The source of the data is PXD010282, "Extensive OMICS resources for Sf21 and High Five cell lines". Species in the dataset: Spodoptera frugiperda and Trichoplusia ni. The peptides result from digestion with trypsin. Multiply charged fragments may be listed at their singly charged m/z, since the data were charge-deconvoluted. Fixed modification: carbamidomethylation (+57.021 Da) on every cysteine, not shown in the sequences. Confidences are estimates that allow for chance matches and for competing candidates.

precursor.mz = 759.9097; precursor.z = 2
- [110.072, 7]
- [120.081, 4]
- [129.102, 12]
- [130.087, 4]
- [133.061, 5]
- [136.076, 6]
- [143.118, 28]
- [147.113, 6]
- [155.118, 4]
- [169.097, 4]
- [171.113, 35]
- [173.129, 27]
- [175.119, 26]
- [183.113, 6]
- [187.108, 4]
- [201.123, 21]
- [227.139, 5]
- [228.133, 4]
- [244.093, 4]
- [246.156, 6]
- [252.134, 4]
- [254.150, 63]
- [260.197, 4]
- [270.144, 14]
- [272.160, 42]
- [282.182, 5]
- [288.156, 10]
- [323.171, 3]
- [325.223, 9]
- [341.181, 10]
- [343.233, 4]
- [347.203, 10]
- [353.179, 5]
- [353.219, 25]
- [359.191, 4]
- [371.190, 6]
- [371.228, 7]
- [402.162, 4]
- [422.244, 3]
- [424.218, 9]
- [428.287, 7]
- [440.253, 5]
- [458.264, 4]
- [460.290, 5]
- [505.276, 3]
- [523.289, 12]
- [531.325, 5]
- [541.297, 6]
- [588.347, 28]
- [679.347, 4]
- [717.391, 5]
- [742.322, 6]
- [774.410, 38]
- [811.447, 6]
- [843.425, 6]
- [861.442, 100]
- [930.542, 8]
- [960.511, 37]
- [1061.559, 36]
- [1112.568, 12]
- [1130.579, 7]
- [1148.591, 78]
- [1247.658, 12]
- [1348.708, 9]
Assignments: 175.119 = y1; 246.156 = y2; 347.203 = y3; 460.290 = y4; 531.325 = y5; 588.347 = y6; 717.391 = y7; 774.410 = y8; 861.442 = y9; 960.511 = y10; 1061.559 = y11; 1148.591 = y12; 1247.658 = y13; 1348.708 = y14; 171.113 = b2; 272.160 = b3; 371.228 = b4; 458.264 = b5; 843.425 = y9-H2O; 1130.579 = y12-H2O; 254.150 = b3-H2O; 353.219 = b4-H2O; 440.253 = b5-H2O; 541.297 = b6-H2O; 143.118 = a2; 343.233 = a4; 169.097 = VS-H2O internal; 173.129 = VT-CO internal; 183.113 = VT-H2O internal; 187.108 = VS internal; 201.123 = VT internal; 244.093 = GEG internal; 270.144 = TVS-H2O internal; 288.156 = TVS internal; 371.190 = EGAL internal
Peptide matches: {"AVTVSTVSGEGALTAR": "99%"}
Mods: none | Molecular formula: C63H111N19O24 | Error: -0.1 ppm | Bonds covered: 14 of 15 | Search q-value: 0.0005 | Species: Spodoptera frugiperda | Measured neutral mass: 1517.805 Da | Residues the ladder does not order: A1-V2